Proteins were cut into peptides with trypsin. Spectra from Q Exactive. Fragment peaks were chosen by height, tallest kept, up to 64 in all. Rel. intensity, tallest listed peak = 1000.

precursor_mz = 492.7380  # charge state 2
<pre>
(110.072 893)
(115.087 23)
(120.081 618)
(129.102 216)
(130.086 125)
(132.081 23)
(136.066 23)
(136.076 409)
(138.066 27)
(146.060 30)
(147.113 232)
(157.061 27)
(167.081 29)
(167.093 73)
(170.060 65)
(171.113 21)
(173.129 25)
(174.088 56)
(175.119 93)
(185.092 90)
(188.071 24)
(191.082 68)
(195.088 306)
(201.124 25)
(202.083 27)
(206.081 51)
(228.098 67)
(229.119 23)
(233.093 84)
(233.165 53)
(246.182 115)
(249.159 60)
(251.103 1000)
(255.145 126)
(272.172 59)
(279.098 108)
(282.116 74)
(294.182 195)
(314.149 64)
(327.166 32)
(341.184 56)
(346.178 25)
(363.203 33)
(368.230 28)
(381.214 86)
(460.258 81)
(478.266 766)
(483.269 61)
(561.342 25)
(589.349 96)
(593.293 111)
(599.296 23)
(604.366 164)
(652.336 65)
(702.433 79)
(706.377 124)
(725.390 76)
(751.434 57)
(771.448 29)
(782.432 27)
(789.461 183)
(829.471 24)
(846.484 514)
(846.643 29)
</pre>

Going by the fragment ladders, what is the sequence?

For precursor m/z 492.7380 and charge 2+: neutral mass 983.461 Da.

We read the y series from the C-terminus, starting from water plus a proton (19.018):
y1 147.113: +128.095 = K
y2 294.182: +147.069 = F
y3 381.214: +87.032 = S
y4 478.266: +97.052 = P
y5 593.293: +115.027 = D
y6 706.377: +113.084 = L/I
Interval from the last y ion to the full peptide (MH+): 278.09 = a gap that fits D + Y, or F + M, or M + M(+15.99) (order open)

Reading, N- to C-terminus: (278.09 Da)LDPSFK (unresolved stretches are given as masses). L is written for L/I.

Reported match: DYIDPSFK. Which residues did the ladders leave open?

DY weighs 278.090, for the gap of 278.09.
Total: 983.460 Da calculated, 983.461 Da from the precursor.

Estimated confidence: 99%
Peak annotations:
immonium F	120.081
y1-H2O	129.102
y1-NH3	130.086
immonium Y	136.076
y1	147.113
int(PS-H2O)	167.081
int(PS)	185.092
int(ID-CO)	201.124
int(ID)	229.119
a2	251.103
b2	279.098
y2	294.182
y3-H2O	363.203
y3	381.214
y4-H2O	460.258
y4	478.266
y5	593.293
y6	706.377
Likely also present: HGSLGFLPR/2 at m/z 492.28, with y1 175.119, b2 195.088, y2 272.172, y5 589.349, b6 599.296, y6 702.433, y7 789.461, y8 846.484